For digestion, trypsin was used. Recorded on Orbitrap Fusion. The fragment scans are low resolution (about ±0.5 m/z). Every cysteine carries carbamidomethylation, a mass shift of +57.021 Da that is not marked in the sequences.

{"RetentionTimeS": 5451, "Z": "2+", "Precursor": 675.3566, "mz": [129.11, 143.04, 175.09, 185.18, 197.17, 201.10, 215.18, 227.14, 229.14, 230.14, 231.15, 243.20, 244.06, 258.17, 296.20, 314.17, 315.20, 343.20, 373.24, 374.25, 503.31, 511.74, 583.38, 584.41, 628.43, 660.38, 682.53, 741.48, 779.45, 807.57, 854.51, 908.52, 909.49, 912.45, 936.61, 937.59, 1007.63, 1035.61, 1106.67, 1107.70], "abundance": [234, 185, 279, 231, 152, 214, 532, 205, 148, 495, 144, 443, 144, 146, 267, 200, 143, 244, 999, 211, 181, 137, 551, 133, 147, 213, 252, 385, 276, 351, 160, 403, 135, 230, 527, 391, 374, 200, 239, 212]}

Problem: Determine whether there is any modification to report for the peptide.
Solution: No modification to report.

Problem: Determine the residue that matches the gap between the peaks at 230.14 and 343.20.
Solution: With a residue mass of 113.08, leucine or isoleucine (L/I) matches the gap of 113.06.

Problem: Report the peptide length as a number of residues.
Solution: Peptide length = 11 residues.

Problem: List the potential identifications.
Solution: DNIVEYLSLQR, 99%

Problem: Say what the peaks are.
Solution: y1 175.09; y4 503.31; y6 779.45; y7 908.52; y8 1007.63; b2 230.14; b3 343.20; y7 M+1 909.49

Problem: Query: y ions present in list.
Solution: y1, y4, y6, y7 and y8.

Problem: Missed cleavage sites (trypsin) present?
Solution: No, none.

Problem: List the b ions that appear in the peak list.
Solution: b2 and b3.